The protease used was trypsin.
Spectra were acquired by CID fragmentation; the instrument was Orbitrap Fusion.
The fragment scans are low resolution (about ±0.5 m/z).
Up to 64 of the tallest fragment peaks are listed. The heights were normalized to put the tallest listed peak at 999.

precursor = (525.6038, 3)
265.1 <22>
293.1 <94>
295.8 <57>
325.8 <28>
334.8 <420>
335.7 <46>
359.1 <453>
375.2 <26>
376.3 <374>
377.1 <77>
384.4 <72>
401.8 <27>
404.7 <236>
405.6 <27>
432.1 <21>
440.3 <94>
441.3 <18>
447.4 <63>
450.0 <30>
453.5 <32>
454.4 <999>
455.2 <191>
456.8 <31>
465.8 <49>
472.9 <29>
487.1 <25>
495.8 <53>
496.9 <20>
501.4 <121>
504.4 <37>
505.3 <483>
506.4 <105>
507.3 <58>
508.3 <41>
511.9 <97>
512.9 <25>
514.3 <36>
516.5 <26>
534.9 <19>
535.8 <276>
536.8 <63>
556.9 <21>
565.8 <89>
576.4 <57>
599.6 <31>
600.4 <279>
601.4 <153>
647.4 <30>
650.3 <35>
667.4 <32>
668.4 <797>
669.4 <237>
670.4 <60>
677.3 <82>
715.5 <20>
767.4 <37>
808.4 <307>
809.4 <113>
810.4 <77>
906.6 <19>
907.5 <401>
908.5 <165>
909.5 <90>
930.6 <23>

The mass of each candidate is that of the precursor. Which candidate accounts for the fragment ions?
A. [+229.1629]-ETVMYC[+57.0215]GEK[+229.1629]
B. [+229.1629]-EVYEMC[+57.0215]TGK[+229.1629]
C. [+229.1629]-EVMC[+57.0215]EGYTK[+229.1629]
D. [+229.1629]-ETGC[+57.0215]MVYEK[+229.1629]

Answer: D
Matched b and y ions: 4 for A, 2 for B, 2 for C and 11 for D.

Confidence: 0.99
Identified fragments: y3^2+ 334.8, b1 359.1, y1 376.3, y1 13C 377.1, y4^2+ 384.4, b5^2+ 404.7, b6^2+ 454.4, y2 505.3, y2 13C 506.4, b7^2+ 535.8, b8^2+ 600.4, y3-H2O 650.3, y3 668.4, y3 13C 669.4, b4 677.3, y4 767.4, b5 808.4, b5 13C 809.4, b6 907.5, b6 13C 908.5